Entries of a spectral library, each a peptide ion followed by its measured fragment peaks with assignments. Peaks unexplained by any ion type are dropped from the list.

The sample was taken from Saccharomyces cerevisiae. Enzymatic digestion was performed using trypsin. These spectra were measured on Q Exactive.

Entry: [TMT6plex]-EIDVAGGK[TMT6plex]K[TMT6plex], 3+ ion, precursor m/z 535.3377
230.17;100 intact tag
331.22;11 a1
359.21;21 b1
376.28;42 y1
424.29;5 y4++
459.81;6 y5++
472.30;7 b2
509.35;17 y6++
566.86;8 y7++
587.33;34 b3
623.40;8 y8++
686.39;8 b4
757.44;8 b5
814.46;26 b6
847.58;6 y4
918.62;8 y5
Match confidence: near certain, 99%